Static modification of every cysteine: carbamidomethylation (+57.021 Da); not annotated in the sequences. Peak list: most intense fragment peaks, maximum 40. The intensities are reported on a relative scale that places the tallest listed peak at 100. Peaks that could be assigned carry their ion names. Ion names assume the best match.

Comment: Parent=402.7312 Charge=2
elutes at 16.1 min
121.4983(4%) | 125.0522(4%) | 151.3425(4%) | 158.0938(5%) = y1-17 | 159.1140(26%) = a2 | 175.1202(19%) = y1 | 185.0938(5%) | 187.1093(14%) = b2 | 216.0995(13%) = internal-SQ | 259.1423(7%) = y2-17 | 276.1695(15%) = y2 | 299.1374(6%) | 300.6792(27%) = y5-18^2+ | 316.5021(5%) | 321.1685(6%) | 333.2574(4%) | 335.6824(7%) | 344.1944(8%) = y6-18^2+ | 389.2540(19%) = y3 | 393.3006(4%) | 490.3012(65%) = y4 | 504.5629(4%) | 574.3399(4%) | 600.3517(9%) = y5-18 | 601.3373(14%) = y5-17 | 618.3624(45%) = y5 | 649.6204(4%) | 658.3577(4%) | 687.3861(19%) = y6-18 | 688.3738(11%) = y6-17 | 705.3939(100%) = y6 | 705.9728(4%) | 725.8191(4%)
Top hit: VSQTITR
Est. probability: 99%
Modified residues: none | Elemental formula: C33H61N11O12 | Calculated monoisotopic mass: 803.4501 Da | Precursor error: -2.8 ppm | Cleavages seen: 6 of 6 | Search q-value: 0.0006 | Species: Trichoplusia ni | Measured neutral mass: 803.448 Da

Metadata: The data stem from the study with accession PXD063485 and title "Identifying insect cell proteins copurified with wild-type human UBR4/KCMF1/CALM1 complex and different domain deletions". Sample: Trichoplusia ni. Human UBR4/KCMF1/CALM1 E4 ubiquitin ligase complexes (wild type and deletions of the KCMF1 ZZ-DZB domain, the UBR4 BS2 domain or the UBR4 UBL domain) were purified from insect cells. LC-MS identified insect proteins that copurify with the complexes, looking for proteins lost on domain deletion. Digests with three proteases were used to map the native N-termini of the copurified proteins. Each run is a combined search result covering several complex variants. The peptides result from digestion with trypsin. Acquisition details: instrument Orbitrap Exploris 480, fragmentation HCD.